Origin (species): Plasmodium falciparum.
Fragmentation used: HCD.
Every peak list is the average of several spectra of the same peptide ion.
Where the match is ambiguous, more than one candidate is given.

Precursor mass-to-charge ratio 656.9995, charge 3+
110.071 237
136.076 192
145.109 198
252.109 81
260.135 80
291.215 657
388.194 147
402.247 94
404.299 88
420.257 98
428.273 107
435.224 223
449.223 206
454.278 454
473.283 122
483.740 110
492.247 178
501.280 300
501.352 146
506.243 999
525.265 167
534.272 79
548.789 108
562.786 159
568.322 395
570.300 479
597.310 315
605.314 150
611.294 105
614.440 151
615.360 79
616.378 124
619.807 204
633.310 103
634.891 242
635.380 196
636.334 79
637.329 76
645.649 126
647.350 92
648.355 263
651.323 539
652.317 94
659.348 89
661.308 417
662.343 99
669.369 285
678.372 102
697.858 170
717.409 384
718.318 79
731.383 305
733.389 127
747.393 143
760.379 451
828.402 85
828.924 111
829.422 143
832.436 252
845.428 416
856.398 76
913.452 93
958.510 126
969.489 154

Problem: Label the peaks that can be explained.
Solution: immonium H at 110.071 | immonium Y at 136.076 | cleaved tag at 145.109 | int HN at 252.109 | b1 at 260.135 | y1 at 291.215 | b2 at 388.194 | b6 2+ at 449.223 | y2 at 454.278 | a3 at 473.283 | b3 at 501.280 | b7 2+ at 506.243 | b8 2+ at 562.786 | y3 at 568.322 | y8 2+ at 605.314 | b9-NH3 2+ at 611.294 | b9 2+ at 619.807 | a4 at 633.310 | prec-NH3 3+ at 651.323 | b4 at 661.308 | y4 at 731.383 | b5 at 760.379 | y5-NH3 at 828.402 | y5 at 845.428 | y6 at 958.510

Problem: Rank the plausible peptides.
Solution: [iTRAQ4plex]-DQLC[Carbamidomethyl]VHNINYNYK[iTRAQ4plex], firm

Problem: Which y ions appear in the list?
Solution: y1, y2, y3, y4, y5, y6 and y8.

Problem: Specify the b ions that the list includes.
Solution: b1, b2, b3, b4, b5, b6, b7, b8 and b9.

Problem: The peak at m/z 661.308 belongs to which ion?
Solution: At m/z 661.308: b4, corresponding to the first 4 residues (DQLC), charge 1+.